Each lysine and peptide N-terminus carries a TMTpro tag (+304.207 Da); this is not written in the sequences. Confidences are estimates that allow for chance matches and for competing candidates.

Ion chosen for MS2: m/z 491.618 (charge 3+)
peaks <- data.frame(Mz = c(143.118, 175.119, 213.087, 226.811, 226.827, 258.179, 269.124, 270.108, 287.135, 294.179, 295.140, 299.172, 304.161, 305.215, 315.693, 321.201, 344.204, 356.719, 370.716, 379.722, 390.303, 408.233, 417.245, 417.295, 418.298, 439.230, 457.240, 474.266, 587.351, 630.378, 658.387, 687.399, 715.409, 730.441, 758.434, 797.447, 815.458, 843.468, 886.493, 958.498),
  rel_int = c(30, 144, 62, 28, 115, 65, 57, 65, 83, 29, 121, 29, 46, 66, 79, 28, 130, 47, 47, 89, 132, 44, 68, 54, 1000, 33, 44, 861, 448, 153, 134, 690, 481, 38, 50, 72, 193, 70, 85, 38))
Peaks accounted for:
* 175.12 = y1
* 304.16 = y2
* 417.25 = y3
* 474.27 = y4
* 587.35 = y5
* 294.18 = y5(2+)
* 658.39 = y6
* 715.41 = y7
* 843.47 = y9
* 958.50 = y10
* 418.30 = b1
* 630.38 = b3
* 687.40 = b4
* 758.43 = b5
* 815.46 = b6
* 886.49 = b7
* 287.14 = y2-NH3
* 457.24 = y4-NH3
* 797.45 = b6-H2O
* 390.30 = a1
* 730.44 = a5
* 213.09 = internal-PN[Deamidated]
* 270.11 = internal-PN[Deamidated]G
* 299.17 = internal-GALG
* 305.22 = tag ion
Best hit: LPN[Deamidated]GAGALGIER
Reliability: 0.99
Other possibilities: none found
PTMs: deamidation on N3 | Formula: C58[13C]7H110N16[15N]2O20 | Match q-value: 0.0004 | Protein's organism: Bdellovibrio bacteriovorus | Residues whose order the peaks leave open: none

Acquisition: Peptides were produced with trypsin as the protease. MS used: Orbitrap Fusion Lumos.